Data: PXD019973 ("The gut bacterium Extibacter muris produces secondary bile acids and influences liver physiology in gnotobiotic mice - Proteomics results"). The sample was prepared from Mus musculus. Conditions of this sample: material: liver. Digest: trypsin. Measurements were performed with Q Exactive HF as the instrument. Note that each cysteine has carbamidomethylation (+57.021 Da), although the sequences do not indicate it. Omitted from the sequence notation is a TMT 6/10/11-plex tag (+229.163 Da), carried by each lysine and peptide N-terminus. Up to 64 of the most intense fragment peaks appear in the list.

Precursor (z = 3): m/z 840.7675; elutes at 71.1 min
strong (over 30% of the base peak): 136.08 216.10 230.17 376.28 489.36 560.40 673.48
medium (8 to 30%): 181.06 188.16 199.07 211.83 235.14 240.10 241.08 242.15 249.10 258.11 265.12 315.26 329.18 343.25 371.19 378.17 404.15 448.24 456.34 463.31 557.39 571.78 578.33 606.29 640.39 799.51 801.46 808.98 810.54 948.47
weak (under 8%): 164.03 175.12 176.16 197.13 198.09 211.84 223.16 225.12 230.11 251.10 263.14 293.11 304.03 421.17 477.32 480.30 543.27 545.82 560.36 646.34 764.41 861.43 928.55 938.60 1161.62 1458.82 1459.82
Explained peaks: 223.16 [y2-18(2+)], 230.17 [tag ion], 376.28 [y1], 448.24 [b2], 463.31 [y2], 543.27 [b8(2+)], 571.78 [b9(2+)], 578.33 [y3], 606.29 [b10-18(2+)], 646.34 [b4], 764.41 [y4], 861.43 [b6], 948.47 [b7]
Top candidate: SMPTSQSHGSLTAELWDSK - 99%
Molecular formula: C103[13C]8H176N26[15N]2O36S | Calculated mass: 2519.2732 Da | Error: +3.0 ppm | Bond coverage: 10 of 18 | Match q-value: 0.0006 | Protein's organism: Mus musculus | Measured neutral mass: 2519.281 Da | Residues whose order the peaks leave open: S1-M2, P3-T4, S5-Q6, S10-L15